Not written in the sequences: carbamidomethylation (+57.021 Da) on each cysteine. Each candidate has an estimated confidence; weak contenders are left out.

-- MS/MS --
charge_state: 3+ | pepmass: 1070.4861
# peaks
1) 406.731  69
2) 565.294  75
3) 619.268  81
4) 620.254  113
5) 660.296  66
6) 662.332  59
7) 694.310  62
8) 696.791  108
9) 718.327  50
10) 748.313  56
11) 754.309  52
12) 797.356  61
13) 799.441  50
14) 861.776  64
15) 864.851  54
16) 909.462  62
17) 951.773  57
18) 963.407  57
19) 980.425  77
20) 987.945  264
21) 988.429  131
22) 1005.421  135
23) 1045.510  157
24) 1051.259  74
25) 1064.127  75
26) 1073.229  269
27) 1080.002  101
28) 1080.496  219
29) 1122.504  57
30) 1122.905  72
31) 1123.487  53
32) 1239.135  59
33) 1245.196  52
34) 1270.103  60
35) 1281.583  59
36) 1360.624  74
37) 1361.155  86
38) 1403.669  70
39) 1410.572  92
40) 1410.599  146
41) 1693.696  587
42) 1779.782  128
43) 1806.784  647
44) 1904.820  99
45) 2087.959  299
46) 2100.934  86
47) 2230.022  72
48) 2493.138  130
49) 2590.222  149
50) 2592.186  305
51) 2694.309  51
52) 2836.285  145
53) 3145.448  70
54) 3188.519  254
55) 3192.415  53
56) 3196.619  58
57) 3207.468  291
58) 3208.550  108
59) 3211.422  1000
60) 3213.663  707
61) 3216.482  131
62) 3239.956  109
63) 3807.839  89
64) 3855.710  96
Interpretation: AHCLSEVEHDTMPADLPAIAADFVEDQEV
Certainty: strong
Next best: nothing close
Modified residues: only the fixed ones; Chemical formula: C137H209N35O50S2; Theoretical neutral mass: 3208.4329 Da; Explained intensity: 32%; Cleavages seen: 12 of 28; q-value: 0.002; Protein: Albumin (Alb, P07724); Residues: 311-339; Measured neutral mass: 3208.436 Da; Residues the ladder does not order: A1-V7, E8-M12, A14-D15, P17-A18, D22-F23, D26-V29
Labelled peaks: y5 619.268; b12-H2O++ 696.791; y6 718.327; b13++ 754.309; b7 797.356; y8-NH3 963.407; y8 980.425; b18++ 987.945; b20++ 1080.002; b20++ iso1 1080.496; y10 1122.504; b25++ 1360.624; y13 1403.669; b12 1410.572; b15 1693.696; b16 1806.784; b19 2087.959; b21 2230.022

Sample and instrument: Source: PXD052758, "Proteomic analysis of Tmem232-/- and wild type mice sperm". The sample was taken from Mus musculus. Conditions of this sample: material: sperm from caudal epididymis; time: 8 weeks old; multiplexed genotypes: Tmem232 knockout and wild type. Proteolytic enzyme: trypsin. Instrument used: timsTOF Pro. Processing: isotope clusters collapsed and converted to charge 1; other peaks left as measured.